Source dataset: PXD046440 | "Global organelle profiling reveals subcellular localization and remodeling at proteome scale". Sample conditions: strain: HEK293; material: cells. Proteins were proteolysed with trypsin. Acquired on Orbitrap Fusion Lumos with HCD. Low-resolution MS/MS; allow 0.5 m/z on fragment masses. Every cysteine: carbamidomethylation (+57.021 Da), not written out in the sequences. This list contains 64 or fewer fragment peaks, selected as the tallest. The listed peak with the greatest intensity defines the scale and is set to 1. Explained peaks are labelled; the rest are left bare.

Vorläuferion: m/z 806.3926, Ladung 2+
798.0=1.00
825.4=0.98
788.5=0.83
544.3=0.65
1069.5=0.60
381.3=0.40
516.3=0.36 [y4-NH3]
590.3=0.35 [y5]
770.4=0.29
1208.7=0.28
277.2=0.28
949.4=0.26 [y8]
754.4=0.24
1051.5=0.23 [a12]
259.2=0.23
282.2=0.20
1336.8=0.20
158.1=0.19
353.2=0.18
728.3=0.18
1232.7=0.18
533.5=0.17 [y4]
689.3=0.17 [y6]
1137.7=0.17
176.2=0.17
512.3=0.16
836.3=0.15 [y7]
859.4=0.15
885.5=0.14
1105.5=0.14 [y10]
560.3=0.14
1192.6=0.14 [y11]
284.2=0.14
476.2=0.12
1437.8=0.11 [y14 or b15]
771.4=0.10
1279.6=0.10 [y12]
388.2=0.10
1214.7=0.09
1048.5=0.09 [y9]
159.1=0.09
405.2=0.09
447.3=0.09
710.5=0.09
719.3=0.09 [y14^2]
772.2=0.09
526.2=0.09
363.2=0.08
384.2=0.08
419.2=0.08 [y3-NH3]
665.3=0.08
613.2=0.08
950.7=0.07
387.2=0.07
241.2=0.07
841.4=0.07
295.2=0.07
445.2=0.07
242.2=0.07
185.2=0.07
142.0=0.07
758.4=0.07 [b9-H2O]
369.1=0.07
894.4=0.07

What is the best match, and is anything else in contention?
SSGTSSGVLM[Oxidation]VGPNFR
Probability: 99%

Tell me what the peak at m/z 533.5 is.
m/z: 533.5 | Ion: y4 | Description: the last 4 residues (PNFR), charge 1+

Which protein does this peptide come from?
Casein kinase I isoform gamma-2 (CSNK1G2, P78368, Homo sapiens), residues 32 to 47.